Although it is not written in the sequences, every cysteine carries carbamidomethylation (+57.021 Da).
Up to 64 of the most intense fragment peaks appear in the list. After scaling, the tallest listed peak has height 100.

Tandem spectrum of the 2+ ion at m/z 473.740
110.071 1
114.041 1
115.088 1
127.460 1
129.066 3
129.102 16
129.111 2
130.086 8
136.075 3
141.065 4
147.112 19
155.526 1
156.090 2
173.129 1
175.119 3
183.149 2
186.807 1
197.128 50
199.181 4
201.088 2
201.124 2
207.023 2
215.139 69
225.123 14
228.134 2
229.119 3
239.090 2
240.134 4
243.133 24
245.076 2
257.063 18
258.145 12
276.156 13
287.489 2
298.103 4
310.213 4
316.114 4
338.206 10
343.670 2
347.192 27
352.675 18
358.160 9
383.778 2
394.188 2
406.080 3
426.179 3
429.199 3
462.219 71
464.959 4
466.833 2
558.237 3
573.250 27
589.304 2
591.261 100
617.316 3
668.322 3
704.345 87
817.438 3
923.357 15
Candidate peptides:
1. ELLEN(deam)AEK - confident
Labelled peaks: 591.261 (y5), 704.345 (y6), 462.219 (y4), 215.139 (a2), 573.250 (y5-18), 347.192 (y3), 243.133 (b2), 147.112 (y1), 352.675 (y6(2+)), 129.102 (y1-18), 225.123 (b2-18), 276.156 (y2), 258.145 (y2-18), 338.206 (b3-18), 358.160 (LEN(deam) internal), 130.086 (y1-17), 316.114 (EN(deam)A internal), 298.103 (EN(deam)A-18 internal), 429.199 (LEN(deam)A internal), 343.670 (y6-18(2+)), 201.088 (AE internal), 245.076 (EN(deam) internal)

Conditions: The sample originates from Homo sapiens. The digestion used trypsin. Fragmentation: HCD.